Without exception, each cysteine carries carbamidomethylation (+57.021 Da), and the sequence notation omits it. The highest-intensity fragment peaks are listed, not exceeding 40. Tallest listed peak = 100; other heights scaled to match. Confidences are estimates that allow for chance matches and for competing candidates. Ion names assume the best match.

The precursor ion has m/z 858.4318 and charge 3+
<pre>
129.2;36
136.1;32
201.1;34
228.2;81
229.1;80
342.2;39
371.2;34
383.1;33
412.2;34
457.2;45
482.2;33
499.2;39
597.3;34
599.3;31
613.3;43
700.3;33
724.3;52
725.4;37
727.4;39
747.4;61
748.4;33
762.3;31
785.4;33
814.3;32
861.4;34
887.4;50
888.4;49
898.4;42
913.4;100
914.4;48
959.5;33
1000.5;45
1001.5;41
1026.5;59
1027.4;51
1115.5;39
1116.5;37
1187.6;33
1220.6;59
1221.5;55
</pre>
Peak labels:
* 762.3 = y6
* 1220.6 = y10
* 228.2 = b2
* 499.2 = b5
* 727.4 = b7
* 913.4 = b9
* 1026.5 = b10
* 482.2 = b5-NH3
* 136.1 = Y immonium
* 914.4 = b9 isotope
* 1221.5 = y10 isotope
Match: VQVGDVEGEIVEVPFLTHQYLDS - 90%
Chemical formula: C116H177N27O39
Calculated monoisotopic mass: 2572.2697 Da
Intensity explained: 33%
Backbone bonds with an ion: 7 of 22
Residues the ladder does not order: V1-Q2, V3-D5, V6-E7, G8-E9, V11-V13, P14-T17, H18-S23

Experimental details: The biological source of the sample is Trichodesmium erythraeum IMS101. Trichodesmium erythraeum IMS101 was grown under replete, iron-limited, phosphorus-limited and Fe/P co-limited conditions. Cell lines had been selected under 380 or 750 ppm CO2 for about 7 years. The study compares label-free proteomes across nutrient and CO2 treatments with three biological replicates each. Recorded for this sample: strain: IMS101. enzyme=trypsin. Instrument of acquisition: Orbitrap Fusion. Fragment m/z values are accurate only to about 0.5.